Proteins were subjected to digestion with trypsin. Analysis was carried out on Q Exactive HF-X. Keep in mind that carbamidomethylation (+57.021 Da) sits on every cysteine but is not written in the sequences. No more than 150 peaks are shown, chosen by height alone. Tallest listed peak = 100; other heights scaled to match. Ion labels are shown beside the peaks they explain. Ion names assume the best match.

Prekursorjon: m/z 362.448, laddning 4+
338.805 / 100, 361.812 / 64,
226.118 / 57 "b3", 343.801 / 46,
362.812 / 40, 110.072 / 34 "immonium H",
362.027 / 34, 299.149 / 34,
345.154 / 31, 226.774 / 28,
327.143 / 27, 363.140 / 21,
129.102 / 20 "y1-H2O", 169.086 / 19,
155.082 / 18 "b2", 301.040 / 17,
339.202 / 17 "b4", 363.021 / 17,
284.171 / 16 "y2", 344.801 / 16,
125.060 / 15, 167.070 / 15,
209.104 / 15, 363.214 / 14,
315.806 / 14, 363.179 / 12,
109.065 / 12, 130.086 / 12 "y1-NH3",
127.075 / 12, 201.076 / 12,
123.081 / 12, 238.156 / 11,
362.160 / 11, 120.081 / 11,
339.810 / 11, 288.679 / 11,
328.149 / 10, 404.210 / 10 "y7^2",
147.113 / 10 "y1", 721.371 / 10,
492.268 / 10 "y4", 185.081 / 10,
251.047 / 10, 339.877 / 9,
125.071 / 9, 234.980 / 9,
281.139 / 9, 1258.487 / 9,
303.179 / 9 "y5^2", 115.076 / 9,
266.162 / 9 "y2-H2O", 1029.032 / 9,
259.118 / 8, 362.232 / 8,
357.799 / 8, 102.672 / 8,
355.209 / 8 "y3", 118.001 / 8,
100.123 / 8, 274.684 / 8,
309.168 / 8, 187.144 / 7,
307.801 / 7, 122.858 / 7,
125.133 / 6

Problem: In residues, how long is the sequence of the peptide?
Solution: Residue count: 14.

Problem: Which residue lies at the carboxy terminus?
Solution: K, lysine.

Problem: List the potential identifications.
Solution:
1. PGALSTLSDLHAHK - very strong